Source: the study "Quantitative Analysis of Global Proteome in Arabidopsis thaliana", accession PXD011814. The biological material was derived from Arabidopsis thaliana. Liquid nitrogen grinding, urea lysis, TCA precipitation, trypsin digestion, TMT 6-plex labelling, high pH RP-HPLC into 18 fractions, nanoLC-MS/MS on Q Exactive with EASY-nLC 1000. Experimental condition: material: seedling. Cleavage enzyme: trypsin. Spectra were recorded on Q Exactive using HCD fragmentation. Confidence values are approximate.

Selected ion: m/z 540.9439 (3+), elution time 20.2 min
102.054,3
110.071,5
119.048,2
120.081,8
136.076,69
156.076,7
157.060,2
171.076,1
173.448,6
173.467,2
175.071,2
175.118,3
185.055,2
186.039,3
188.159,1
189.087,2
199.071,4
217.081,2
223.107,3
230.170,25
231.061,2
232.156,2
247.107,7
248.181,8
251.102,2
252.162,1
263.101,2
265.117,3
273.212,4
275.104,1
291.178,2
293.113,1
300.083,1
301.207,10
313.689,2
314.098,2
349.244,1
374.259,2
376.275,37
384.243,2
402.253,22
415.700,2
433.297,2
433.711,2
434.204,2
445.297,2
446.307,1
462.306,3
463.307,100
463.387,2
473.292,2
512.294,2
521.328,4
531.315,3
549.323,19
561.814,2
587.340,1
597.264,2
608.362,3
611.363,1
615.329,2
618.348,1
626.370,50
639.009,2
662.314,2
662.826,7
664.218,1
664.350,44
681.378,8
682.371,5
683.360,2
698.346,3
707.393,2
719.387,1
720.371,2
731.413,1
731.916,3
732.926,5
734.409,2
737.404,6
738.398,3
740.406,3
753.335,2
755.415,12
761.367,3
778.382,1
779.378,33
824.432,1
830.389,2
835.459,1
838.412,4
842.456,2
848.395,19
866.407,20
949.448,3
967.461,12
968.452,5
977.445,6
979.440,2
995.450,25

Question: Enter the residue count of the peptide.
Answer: 10 amino acid residues.

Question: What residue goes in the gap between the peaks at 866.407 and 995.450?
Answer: Delta = 129.043; match: glutamate (E) (residue mass 129.043).

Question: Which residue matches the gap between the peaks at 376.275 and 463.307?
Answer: The interval measures 87.032 and matches serine (S), residue mass 87.032.

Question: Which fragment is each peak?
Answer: 102.054 -> immonium E, 120.081 -> immonium F, 136.076 -> immonium Y, 189.087 -> SE-CO internal, 199.071 -> SE-H2O internal, 217.081 -> SE internal, 223.107 -> YS-CO internal, 230.170 -> intact tag, 231.061 -> DN[+0.9840] internal, 232.156 -> y2^2, 251.102 -> YS internal, 263.101 -> FD internal, 265.117 -> EY-CO internal, 273.212 -> a1, 275.104 -> EY-H2O internal, 293.113 -> EY internal, 301.207 -> b1, 313.689 -> y3^2, 374.259 -> a2, 376.275 -> y1, 384.243 -> b2-H2O, 402.253 -> b2, 445.297 -> y2-H2O, 463.307 -> y2, 521.328 -> a3, 531.315 -> b3-H2O, 549.323 -> b3, 608.362 -> y3-H2O, 626.370 -> y3, 664.350 -> b4, 737.404 -> y4-H2O, 755.415 -> y4, 761.367 -> b5-H2O, 779.378 -> b5, 824.432 -> y5-H2O, 838.412 -> a6, 848.395 -> b6-H2O, 866.407 -> b6, 967.461 -> a7, 977.445 -> b7-H2O, 995.450 -> b7

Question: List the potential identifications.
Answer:
1. [+229.1629]-ATFDN[+0.9840]SEYSK[+229.1629] (0.99)

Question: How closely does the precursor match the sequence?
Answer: Against the calculated m/z of 540.9434, the error is +0.9 ppm.